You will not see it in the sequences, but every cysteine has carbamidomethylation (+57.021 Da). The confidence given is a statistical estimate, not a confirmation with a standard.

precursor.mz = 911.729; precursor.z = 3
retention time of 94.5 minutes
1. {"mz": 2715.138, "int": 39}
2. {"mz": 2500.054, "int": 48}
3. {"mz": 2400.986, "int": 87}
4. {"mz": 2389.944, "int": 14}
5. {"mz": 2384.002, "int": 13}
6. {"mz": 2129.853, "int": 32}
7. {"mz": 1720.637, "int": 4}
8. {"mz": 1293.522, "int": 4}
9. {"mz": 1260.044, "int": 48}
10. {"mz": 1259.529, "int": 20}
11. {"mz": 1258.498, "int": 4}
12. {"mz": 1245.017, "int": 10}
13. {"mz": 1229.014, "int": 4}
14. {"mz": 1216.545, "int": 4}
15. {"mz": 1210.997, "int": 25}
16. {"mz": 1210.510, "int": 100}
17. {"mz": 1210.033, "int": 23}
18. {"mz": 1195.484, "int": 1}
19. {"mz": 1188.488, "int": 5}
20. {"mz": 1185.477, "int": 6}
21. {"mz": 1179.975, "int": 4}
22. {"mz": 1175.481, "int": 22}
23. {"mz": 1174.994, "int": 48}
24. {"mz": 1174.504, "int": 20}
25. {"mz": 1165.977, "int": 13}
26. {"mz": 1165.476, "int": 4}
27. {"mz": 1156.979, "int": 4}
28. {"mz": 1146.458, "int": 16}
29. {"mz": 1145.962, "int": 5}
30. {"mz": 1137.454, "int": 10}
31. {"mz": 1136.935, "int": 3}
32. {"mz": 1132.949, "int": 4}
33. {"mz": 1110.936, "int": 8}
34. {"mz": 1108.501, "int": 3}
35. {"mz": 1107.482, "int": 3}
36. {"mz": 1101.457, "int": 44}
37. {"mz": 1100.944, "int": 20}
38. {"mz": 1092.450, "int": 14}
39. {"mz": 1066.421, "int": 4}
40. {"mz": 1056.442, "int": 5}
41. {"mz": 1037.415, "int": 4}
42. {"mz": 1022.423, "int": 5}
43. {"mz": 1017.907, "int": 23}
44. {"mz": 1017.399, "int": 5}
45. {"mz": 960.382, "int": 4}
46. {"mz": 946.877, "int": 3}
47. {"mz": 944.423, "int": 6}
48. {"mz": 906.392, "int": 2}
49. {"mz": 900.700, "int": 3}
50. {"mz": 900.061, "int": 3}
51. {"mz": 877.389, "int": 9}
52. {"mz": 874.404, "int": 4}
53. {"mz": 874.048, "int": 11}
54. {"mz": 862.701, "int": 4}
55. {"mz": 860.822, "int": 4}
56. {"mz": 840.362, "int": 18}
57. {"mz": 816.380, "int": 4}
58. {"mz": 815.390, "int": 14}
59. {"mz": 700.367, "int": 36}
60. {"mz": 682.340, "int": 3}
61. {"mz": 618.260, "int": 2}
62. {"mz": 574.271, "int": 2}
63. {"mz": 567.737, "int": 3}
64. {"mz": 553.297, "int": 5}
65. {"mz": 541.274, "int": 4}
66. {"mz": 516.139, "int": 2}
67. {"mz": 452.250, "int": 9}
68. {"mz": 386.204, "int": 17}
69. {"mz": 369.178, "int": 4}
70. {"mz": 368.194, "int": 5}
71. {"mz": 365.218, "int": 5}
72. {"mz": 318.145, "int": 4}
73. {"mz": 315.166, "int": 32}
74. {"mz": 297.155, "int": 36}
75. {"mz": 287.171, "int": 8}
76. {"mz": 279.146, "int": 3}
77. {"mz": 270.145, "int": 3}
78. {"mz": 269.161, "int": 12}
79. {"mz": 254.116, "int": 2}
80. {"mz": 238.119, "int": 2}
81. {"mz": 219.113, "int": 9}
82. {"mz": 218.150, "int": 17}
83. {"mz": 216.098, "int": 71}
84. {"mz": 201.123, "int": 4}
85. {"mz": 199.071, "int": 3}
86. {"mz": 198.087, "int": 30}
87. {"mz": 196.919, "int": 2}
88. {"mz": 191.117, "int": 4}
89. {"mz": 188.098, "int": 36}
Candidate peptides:
  NTVAFASYLEQYSNYEDFTSFAK with a potassium ion in place of a proton (+37.956 Da); the site is not settled (0.90)
From protein: tripeptidyl-peptidase II (SMACR_08129, A0A8S8ZGP7)
Organism: Sordaria macrospora
Measured neutral mass: 2732.165 Da
Matched peaks: AF-28 internal 191.117 | b2-18 198.087 | b2-17 199.071 | y2-17 201.123 | b2 216.098 | y2 218.150 | AF internal 219.113 | a3 287.171 | b3-18 297.155 | b3 315.166 | y3 365.218 | b4-18 368.194 | b4-17 369.178 | b4 386.204 | y4 452.250 | y5 553.297 | y6 700.367 | y7 815.390 | y8 944.423 | y17-18^2 1056.442 | y18-17^2 1092.450 | y18^2 1100.944 | y9 1107.482 | y19-18^2 1165.476 | y19-17^2 1165.977 | y19^2 1174.504 | y21^2 1259.529 | y17 2129.853 | y20-18 2400.986 | y21-18 2500.054

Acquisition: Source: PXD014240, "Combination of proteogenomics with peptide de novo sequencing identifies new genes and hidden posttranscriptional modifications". Sample organism: Sordaria macrospora. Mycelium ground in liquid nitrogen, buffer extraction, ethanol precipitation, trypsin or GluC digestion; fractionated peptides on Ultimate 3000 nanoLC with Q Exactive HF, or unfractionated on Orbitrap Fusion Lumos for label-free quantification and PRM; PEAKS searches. The sample: strain: R19027 (wild type); genotype: wild type; genome: PRJNA391581; material: mycelium; time: 7 days; medium: BMM liquid medium; method: trypsin digestion, pH 8. The enzyme used for digestion was trypsin.